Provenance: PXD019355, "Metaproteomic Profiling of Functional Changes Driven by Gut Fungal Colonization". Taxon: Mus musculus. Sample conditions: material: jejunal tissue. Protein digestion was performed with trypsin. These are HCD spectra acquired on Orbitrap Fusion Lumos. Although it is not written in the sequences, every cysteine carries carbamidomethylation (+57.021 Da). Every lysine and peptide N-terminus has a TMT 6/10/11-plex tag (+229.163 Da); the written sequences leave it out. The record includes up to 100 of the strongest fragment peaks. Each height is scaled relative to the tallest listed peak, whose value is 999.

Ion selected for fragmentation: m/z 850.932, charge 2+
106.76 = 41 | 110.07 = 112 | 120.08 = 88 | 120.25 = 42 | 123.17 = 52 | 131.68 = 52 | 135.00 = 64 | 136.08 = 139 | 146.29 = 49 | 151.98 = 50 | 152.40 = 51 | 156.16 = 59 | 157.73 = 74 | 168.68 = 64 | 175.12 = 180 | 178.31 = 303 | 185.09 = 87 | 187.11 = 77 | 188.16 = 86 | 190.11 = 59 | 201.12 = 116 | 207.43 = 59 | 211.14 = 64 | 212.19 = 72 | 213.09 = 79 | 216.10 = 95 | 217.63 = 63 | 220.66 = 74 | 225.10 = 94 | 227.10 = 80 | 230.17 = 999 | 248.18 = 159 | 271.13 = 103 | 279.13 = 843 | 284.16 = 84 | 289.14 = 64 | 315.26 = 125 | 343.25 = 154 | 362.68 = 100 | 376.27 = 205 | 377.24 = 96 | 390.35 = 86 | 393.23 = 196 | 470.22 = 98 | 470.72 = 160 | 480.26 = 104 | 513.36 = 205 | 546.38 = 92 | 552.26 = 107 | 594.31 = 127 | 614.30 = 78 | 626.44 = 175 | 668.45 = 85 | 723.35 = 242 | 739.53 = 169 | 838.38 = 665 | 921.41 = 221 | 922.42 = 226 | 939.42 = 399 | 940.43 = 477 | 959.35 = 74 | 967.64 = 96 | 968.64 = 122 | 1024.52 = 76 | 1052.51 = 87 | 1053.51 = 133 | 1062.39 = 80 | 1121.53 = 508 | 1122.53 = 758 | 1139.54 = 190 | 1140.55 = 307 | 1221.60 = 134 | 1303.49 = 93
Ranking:
  YSNEDTLSVALPY: 0.99
Elemental formula: C74[13C]4H118N15[15N]O26 | Calculated monoisotopic mass: 1699.8508 Da | Bonds covered: 9 of 12 | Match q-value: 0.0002 | From protein: Elongation factor 1-gamma (Eef1g, Q9D8N0) | Neutral mass: 1699.849 Da
Assignments:
136.08,Y immonium
187.11,internal SV
201.12,internal LS
211.14,internal LP
230.17,tag ion
279.13,y2
393.23,b1
480.26,b2
594.31,b3
723.35,b4
838.38,b5
921.41,b6-H2O
922.42,b6-H2O isotope
939.42,b6
940.43,b6 isotope
1024.52,a7
1052.51,b7
1121.53,b8-H2O
1139.54,b8
1221.60,y11